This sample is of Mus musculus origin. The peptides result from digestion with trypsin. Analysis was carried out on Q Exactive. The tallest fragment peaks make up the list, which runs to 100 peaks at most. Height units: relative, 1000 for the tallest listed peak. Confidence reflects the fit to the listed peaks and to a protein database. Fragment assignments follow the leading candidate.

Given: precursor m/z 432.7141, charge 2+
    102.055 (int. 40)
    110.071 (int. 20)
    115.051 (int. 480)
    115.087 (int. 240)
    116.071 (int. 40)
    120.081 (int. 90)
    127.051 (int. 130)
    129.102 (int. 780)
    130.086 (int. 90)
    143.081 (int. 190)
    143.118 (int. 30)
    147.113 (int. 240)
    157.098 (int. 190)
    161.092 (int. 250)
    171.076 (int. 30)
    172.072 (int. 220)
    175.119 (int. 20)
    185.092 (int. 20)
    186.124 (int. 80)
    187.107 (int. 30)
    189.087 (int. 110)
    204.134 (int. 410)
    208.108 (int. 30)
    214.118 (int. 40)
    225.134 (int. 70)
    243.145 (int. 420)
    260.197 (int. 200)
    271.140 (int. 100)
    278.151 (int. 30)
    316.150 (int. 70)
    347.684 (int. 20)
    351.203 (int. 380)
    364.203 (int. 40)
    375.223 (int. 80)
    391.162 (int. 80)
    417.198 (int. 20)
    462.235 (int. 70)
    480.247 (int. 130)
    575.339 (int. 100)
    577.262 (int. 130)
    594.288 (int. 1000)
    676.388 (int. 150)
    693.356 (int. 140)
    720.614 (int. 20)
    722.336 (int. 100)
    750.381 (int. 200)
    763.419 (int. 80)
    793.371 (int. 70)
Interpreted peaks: 147.113: y1, 204.134: y2, 351.203: y3, 480.247: y4, 594.288: y5, 693.356: y6, 750.381: y7, 115.051: b2, 172.072: b3, 271.140: b4, 129.102: y1-H2O, 130.086: y1-NH3, 186.124: y2-H2O, 187.107: y2-NH3, 462.235: y4-H2O, 577.262: y5-NH3, 243.145: a4, 157.098: GV internal, 214.118: VN internal, 391.162: NEF internal, 102.055: E immonium, 120.081: F immonium
Hits:
* GGGVNEFGK (prob. 99%)
Mods: none
Intensity explained: 71%
Species: Mus musculus
Precursor neutral mass: 863.414 Da